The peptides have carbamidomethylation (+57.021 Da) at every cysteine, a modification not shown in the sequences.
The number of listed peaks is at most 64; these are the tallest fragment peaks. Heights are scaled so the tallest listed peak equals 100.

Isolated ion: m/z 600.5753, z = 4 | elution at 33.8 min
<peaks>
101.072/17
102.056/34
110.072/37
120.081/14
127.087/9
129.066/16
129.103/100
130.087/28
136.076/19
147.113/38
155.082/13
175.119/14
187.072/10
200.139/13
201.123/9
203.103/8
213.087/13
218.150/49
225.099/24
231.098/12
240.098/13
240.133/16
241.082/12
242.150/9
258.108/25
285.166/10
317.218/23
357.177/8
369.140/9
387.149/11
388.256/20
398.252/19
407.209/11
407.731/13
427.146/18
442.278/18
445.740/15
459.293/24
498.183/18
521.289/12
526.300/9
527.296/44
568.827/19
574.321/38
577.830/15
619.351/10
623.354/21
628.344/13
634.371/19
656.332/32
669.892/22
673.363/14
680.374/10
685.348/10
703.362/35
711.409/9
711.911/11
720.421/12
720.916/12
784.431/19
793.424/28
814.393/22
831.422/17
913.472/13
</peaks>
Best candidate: RQLEEKEKLLATEQEDAAVAK (near certain, 99%)
Share of listed intensity explained: 71% | Cleavages seen: 19 of 20 | Protein match: Ribosome-binding protein 1 (RRBP1, Q9P2E9) | Measured neutral mass: 2398.272 Da
Ions assigned: 101.072 is immonium Q, 102.056 is immonium E, 129.103 is y1-H2O, 130.087 is y1-NH3, 147.113 is y1, 187.072 is DA internal, 200.139 is y2-H2O, 201.123 is y2-NH3, 203.103 is TE-CO internal, 213.087 is TE-H2O internal, 218.150 is y2, 231.098 is TE internal, 240.098 is EQ-H2O internal, 242.150 is QL internal, 258.108 is EQ internal, 285.166 is b2, 317.218 is y3, 357.177 is DAAV internal, 369.140 is EQE-H2O internal, 387.149 is EQE internal, 388.256 is y4, 398.252 is b3, 407.209 is y8-H2O²⁺, 459.293 is y5, 521.289 is b8²⁺, 527.296 is b4, 568.827 is b9-H2O²⁺, 574.321 is y6, 577.830 is b9²⁺, 628.344 is a5, 634.371 is b10²⁺, 656.332 is b5, 669.892 is b11²⁺, 685.348 is y7-H2O, 703.362 is y7, 711.409 is b12-H2O²⁺, 711.911 is b12-H2O²⁺+i, 720.421 is b12²⁺, 784.431 is b6, 814.393 is y8-NH3, 831.422 is y8, 913.472 is b7

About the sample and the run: Organism(s): Homo sapiens. Sample details: material: fibroblast cells; treatment: interleukin 1-beta; extract: nuclear protein fraction; method: data-dependent LC-MS/MS, Q Exactive, label-free. Protease used: trypsin. Fragmentation by HCD.